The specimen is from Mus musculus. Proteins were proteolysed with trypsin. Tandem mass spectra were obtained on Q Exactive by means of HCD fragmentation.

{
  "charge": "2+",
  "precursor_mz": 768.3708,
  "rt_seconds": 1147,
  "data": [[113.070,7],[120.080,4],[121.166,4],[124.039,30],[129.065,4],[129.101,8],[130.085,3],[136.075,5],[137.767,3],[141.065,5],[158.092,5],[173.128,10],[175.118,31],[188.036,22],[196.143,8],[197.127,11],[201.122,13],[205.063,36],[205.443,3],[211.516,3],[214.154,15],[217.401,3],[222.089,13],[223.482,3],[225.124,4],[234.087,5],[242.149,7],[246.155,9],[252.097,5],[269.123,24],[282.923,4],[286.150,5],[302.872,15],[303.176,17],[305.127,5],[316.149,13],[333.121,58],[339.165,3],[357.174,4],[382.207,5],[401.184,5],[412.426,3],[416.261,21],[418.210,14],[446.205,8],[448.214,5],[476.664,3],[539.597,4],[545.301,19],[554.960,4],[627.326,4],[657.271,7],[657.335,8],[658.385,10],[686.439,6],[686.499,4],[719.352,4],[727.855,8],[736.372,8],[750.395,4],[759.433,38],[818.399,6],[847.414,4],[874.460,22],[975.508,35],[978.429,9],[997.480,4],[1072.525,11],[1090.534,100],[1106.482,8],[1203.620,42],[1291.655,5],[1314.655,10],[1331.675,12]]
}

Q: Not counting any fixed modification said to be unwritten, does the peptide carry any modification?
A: Yes. Modification(s): oxidation on M2.

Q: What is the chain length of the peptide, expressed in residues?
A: 13 residues long.

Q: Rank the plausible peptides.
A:
  GM(ox)QIDTDTLEIQR	0.99

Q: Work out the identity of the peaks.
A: 1090.53 (y9) | 333.12 (b3) | 1203.62 (y10) | 759.43 (y6) | 205.06 (b2) | 975.51 (y8) | 175.12 (y1) | 269.12 (b3-CH4SO) | 874.46 (y7) | 416.26 (y3) | 545.30 (y4) | 303.18 (y2) | 214.15 (int. QI-CO) | 418.21 (a4) | 1331.68 (y11) | 1072.53 (y9-H2O) | 658.39 (y5) | 1314.66 (y11-NH3) | 446.21 (b4) | 736.37 (parent-CH4SO++) | 657.34 (y11-H2O++) | 242.15 (int. QI) | 141.07 (b2-CH4SO) | 158.09 (y1-NH3) | 305.13 (a3) | 286.15 (y2-NH3) | 382.21 (b4-CH4SO) | 357.17 (int. QID)
Likely co-fragmented peptide: SLDIQC(cam)EQLSDAR/2 at m/z 767.86, with 201.12 (b2) | 246.16 (y2) | 316.15 (b3) | 448.21 (y4) | 818.40 (y7) | 978.43 (y8) | 1106.48 (y9)